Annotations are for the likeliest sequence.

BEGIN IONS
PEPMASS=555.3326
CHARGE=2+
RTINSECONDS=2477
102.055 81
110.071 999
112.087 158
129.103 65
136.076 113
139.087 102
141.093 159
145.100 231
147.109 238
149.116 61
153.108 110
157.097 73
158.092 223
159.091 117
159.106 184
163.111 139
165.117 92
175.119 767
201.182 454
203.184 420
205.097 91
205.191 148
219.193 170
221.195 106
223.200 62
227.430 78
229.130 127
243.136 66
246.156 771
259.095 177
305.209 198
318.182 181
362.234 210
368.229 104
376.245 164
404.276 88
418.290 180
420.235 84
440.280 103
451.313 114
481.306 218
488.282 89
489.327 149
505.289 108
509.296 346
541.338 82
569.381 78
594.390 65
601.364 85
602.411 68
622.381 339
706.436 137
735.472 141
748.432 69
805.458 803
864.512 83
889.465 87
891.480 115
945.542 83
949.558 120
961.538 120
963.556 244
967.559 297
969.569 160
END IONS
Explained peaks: immonium E = 102.06, immonium R-NH3 = 112.09, y1-NH3 = 158.09, y1 = 175.12, y2-NH3 = 229.13, y2 = 246.16, b1 = 362.23, a2 = 481.31, y4 = 488.28, b2 = 509.30, a3 = 594.39, y5 = 601.36, b3 = 622.38, b4 = 735.47, y6 = 748.43, b5 = 864.51
First choice: (+304.21)-GFLLEAR 99%
Monoisotopic mass: 1108.6547 Da; Error: -3.7 ppm; Intensity explained: 31%; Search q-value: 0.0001; Measured neutral mass: 1108.651 Da; Stretches of unproven order: none

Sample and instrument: The sample under study is from Capra hircus. Recorded for this sample: strain: Anhui white goat; material: ovary; itraq mix: prepubertal and pubertal ovaries. Proteins were cut into peptides with trypsin. Instrument of acquisition: Q Exactive HF.